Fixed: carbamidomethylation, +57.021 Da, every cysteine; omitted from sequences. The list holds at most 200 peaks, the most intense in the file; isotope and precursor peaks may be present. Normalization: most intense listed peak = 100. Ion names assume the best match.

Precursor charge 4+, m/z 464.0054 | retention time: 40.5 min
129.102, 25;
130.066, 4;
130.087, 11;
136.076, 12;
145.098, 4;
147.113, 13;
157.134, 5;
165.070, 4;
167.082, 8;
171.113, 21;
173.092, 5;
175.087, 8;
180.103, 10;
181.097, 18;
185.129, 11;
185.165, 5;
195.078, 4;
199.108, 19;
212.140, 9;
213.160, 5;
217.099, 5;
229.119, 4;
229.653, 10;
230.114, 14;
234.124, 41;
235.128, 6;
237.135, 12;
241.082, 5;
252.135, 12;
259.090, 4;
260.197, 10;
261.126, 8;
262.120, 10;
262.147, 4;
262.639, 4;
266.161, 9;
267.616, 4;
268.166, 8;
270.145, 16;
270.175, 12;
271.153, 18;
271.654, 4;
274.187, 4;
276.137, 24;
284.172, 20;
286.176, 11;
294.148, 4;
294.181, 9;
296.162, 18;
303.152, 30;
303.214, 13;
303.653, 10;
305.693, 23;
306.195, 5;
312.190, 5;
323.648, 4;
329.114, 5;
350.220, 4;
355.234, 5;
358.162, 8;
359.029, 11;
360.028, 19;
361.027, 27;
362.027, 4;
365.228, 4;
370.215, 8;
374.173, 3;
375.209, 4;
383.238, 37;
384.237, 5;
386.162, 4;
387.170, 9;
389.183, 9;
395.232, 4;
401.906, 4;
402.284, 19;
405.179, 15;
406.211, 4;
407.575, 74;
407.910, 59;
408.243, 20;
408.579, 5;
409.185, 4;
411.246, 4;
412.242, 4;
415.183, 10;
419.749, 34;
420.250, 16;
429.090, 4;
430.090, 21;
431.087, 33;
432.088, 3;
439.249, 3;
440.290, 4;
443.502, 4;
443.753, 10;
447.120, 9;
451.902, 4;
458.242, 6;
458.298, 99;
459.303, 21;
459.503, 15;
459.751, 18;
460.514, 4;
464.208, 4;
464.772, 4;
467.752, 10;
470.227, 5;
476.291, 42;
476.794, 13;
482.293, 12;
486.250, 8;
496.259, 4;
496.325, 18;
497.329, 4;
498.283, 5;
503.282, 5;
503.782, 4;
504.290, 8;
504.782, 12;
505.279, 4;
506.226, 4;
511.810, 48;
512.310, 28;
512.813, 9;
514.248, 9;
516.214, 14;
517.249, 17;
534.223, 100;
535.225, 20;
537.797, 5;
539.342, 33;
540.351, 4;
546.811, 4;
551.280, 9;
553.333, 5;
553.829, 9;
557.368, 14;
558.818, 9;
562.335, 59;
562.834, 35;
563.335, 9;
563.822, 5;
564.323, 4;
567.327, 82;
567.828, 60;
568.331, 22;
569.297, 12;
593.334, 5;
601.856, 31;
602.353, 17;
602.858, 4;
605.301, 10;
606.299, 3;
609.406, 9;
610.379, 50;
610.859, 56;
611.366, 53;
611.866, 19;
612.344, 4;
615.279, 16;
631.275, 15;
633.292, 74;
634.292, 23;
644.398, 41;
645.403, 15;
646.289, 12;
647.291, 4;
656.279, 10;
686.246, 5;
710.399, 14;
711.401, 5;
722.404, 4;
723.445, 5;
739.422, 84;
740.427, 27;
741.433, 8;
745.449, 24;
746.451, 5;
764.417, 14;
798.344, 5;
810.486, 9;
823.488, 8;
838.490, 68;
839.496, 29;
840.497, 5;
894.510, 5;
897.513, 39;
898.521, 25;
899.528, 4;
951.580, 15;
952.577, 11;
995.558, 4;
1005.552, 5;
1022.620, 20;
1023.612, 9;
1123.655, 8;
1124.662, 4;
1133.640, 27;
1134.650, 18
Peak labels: 129.102 is y1-H2O, 130.087 is y1-NH3, 145.098 is internal TA-CO, 147.113 is y1, 157.134 is internal AL-CO, 171.113 is internal PT-CO, 173.092 is internal TA, 181.097 is internal PT-H2O, 185.129 is internal AL, 185.165 is internal LV-CO, 199.108 is internal PT, 212.140 is b2-CH4SO, 213.160 is internal LV, 229.119 is internal EV, 237.135 is internal HV, 241.082 is internal EE-H2O, 252.135 is internal PTA-H2O, 259.090 is internal EE, 267.616 is b4++, 268.166 is internal TAL-H2O, 270.145 is internal PTA, 270.175 is y4++, 276.137 is b2, 286.176 is internal TAL, 303.214 is y2, 305.693 is y5++, 306.195 is y5++ iso1, 358.162 is internal EEV, 370.215 is y6++, 387.170 is b3-H2O, 402.284 is y3, 405.179 is b3, 407.575 is y11+++, 407.910 is y11+++ iso1, 408.243 is y11+++ iso2, 408.579 is y11+++ iso3, 419.749 is y7++, 420.250 is y7++ iso1, 459.503 is precursor-H2O++++, 459.751 is precursor-NH3++++, 470.227 is b4-CH4SO, 476.291 is y8++, 476.794 is y8++ iso1, 506.226 is a4, 511.810 is y9++, 512.310 is y9++ iso1, 512.813 is y9++ iso2, 516.214 is b4-H2O, 534.223 is b4, 535.225 is b4 iso1, 539.342 is y4, 540.351 is y4 iso1, 553.333 is y10-H2O++, 562.335 is y10++, 562.834 is y10++ iso1, 563.335 is y10++ iso2, 569.297 is b5-CH4SO, 601.856 is y11-H2O++, 602.353 is y11-H2O++ iso1, 602.858 is y11-H2O++ iso2, 605.301 is a5, 610.379 is y5, 610.859 is y11++, 611.366 is y11++ iso1, 611.866 is y11++ iso2, 615.279 is b5-H2O, 633.292 is b5, 634.292 is b5 iso1, 739.422 is y6, 740.427 is y6 iso1, 741.433 is y6 iso2, 838.490 is y7, 839.496 is y7 iso1, 840.497 is y7 iso2, 951.580 is y8, 952.577 is y8 iso1, 1022.620 is y9, 1123.655 is y10, 1124.662 is y10 iso1
Sequence: M[+15.9949]KEEVPTALVEAHVRK
Estimated confidence: 99%
Modified residues: oxidation on M1; Chemical formula: C80H137N23O25S; Precursor mass error: +2.6 ppm; Share of listed intensity explained: 55%; From protein: SWI/SNF complex subunit SMARCC2 (SMARCC2, Q8TAQ2); Location: 703-718; Taxon: Homo sapiens; Order not shown by the fragments: M1-K2

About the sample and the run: Taxonomy: Homo sapiens. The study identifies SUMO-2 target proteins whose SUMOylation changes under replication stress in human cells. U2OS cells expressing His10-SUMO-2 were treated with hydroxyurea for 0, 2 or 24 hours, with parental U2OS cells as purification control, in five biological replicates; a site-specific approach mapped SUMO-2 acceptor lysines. Conditions of this sample: strain: U2OS; extract: His10-SUMO-2 conjugate purification (denaturing). Digestion was done with trypsin. Fragmentation technique: HCD.